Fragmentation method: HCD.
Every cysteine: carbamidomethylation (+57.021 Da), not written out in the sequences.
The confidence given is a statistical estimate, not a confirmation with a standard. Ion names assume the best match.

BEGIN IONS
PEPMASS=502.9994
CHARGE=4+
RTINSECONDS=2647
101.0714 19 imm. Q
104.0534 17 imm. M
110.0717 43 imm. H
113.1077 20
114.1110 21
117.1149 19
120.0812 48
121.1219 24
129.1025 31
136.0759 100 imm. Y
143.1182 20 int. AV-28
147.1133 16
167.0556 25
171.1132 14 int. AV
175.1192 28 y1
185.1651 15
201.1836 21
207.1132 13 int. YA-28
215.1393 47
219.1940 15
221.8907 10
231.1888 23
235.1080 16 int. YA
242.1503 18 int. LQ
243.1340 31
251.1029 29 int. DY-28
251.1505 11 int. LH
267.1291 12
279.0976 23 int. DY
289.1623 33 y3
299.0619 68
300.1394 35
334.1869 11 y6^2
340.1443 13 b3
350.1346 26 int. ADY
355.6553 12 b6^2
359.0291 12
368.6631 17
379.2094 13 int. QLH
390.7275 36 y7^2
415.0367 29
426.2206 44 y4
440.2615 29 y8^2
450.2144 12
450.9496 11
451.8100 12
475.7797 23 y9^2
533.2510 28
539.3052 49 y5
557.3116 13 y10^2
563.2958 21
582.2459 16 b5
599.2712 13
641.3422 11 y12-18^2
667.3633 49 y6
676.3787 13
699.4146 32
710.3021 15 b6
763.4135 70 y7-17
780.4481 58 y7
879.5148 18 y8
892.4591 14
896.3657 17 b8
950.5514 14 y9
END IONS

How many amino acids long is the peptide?
18 amino acid residues.

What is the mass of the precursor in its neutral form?
A neutral mass of 2007.968 Da follows from (m/z − 1.00728) × 4.

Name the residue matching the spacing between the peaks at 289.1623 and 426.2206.
Peak-to-peak difference 137.0583; matches histidine (H), residue mass 137.0589.

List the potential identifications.
MAHQNQADYAVLQLHGGR (0.99)

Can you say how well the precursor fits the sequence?
Theoretical m/z = 502.9997, thus error = -0.6 ppm.